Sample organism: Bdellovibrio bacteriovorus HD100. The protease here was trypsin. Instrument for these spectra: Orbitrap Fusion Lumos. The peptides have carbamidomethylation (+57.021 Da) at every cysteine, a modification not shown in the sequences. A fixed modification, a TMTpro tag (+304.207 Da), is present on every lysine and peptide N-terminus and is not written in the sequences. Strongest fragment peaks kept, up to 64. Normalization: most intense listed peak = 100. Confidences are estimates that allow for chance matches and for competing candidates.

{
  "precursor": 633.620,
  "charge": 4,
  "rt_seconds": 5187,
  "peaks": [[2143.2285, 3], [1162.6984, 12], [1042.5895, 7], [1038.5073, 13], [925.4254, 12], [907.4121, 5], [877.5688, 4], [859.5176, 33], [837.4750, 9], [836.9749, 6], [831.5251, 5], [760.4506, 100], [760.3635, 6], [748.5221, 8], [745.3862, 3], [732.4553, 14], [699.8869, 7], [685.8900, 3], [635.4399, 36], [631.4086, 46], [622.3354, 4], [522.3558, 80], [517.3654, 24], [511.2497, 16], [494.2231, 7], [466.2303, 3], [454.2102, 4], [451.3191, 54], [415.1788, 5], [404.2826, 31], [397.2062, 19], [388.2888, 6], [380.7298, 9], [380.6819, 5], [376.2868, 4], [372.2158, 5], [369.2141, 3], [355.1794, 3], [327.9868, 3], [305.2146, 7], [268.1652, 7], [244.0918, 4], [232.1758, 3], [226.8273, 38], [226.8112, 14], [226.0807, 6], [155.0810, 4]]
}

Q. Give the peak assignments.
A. 451.3191 y1; 522.3558 y2; 635.4399 y3; 748.5221 y4; 877.5688 y5; 1162.6984 y8; 836.9749 y13^2; 404.2826 b1; 517.3654 b2; 631.4086 b3; 760.4506 b4; 859.5176 b5; 376.2868 a1; 732.4553 a4; 831.5251 a5; 155.0810 PG internal; 226.0807 NE-18 internal; 244.0918 NE internal; 268.1652 PGL internal; 397.2062 PGLE internal; 415.1788 PTSE internal; 511.2497 PGLEN internal; 305.2146 tag ion; 837.4750 y13^2 isotope

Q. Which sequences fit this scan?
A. VLNEVPGLENPTSELLAK
Posterior probability: 99%
Close rivals: none found

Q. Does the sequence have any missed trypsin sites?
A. No, none.